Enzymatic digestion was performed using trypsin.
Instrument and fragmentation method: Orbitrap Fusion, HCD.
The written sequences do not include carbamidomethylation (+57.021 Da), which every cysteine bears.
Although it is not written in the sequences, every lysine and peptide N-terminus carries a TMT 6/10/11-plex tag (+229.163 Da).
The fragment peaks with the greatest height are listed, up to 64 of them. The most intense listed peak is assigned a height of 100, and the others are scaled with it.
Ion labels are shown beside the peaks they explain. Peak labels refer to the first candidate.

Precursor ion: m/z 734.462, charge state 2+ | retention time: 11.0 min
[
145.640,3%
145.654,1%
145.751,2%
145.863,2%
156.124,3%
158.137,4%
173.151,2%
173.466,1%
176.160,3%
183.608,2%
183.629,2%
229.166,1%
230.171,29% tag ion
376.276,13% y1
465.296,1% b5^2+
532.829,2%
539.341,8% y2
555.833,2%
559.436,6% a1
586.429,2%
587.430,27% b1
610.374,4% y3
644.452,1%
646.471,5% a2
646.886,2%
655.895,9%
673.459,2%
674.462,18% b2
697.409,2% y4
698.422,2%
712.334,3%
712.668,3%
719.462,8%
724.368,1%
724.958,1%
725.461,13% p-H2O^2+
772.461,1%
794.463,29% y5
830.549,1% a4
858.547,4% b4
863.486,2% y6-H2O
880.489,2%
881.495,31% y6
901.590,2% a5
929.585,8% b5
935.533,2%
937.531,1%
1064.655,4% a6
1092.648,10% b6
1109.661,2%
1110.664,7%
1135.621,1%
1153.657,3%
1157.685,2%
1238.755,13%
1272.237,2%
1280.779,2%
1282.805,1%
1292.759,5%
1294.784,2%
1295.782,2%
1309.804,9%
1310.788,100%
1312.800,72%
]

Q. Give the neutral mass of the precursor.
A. Multiplying (m/z − 1.00728) by 2 gives a neutral mass of 1466.909 Da.

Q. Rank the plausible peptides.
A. KSPSAYK
Certainty: confident, 99%
Other candidates: none in contention

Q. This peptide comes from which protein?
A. Pherophorin-C2 protein (Q3HTK5), residues 36 to 42; the same sequence is also encoded elsewhere (other genes: 3).

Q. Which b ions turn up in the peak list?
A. b1, b2, b4, b5 and b6.

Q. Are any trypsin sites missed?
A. After K1; 1 in total.